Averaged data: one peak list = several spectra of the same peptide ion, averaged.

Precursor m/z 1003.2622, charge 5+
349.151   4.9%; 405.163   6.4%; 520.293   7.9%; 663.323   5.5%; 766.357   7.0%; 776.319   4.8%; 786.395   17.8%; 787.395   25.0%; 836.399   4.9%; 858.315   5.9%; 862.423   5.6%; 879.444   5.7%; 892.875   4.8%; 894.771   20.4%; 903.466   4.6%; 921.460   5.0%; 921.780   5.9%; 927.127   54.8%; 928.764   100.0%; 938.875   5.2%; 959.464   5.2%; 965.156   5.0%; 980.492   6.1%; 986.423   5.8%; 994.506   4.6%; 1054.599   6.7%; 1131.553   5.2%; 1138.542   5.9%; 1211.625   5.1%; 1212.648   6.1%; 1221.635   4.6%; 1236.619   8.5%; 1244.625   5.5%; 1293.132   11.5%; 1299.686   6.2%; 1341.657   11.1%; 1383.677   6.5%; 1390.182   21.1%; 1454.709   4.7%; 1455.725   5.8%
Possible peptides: {"QGYFKPN[Deamidated]GDESQESFC[Carbamidomethyl]IMIPPPN[Deamidated]VTGSLHMGHAFQQTIMDTMIR": 0.55, "another sequence or form": 0.45}
Peaks accounted for: 349.151 b3, 405.163 int. C[Carbamidomethyl]IM, 520.293 y4, 766.357 y6, 776.319 b14-NH3 2+, 787.395 y13-H2O 2+, 836.399 b7, 862.423 y7-NH3, 879.444 y7, 965.156 y26 3+, 980.492 y8, 986.423 b17-NH3 2+, 1236.619 y10, 1383.677 y11, 1454.709 y12, 1455.725 y12 isotope

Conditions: This one is from Escherichia coli. Peptides were fragmented with HCD.